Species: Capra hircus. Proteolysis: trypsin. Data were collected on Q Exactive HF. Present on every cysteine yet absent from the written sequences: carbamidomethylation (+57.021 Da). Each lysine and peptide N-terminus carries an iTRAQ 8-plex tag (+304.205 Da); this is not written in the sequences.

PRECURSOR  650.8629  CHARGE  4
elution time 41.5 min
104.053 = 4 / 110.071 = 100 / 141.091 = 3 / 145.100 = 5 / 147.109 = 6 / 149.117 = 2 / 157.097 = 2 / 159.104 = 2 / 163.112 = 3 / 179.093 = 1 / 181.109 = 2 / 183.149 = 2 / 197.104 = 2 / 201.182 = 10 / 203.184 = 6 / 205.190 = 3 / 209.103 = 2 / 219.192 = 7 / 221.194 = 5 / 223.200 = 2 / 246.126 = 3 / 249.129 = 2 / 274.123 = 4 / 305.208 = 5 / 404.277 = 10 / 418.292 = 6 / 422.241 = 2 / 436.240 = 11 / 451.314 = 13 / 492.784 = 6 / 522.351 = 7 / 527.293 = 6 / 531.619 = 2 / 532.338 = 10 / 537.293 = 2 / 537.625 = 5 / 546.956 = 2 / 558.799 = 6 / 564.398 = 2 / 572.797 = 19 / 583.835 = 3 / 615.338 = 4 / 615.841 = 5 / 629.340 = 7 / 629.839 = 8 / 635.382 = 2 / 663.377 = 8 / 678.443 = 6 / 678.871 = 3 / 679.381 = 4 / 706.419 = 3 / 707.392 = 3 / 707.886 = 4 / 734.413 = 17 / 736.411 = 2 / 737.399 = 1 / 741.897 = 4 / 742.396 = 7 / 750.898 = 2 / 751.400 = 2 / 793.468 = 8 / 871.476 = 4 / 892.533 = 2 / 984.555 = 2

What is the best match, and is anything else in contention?
  INMAHLCIVGSHAVN[Deamidated]GVAK, 98%

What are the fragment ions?
M immonium at 104.053 | H immonium at 110.071 | internal VG at 157.097 | internal AH-CO at 181.109 | internal AH at 209.103 | internal LC-CO at 246.126 | internal LC at 274.123 | b1 at 418.292 | b5 2+ at 436.240 | y1 at 451.314 | b6 2+ at 492.784 | y2 at 522.351 | b2 at 532.338 | b7 2+ at 572.797 | b8 2+ at 629.340 | b8 2+ 13C at 629.839 | a3 at 635.382 | b3 at 663.377 | y4 at 678.443 | b9 2+ at 678.871 | a4 at 706.419 | b4 at 734.413 | b11-H2O 2+ at 741.897 | b11-H2O 2+ 13C at 742.396 | b11 2+ at 750.898 | b11 2+ 13C at 751.400 | y5 at 793.468 | b5 at 871.476 | y6 at 892.533 | b6 at 984.555

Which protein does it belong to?
Alpha-1,4 glucan phosphorylase (A0A8C2NY23), residues 440 to 458; it is shared, with other genes numbering 8.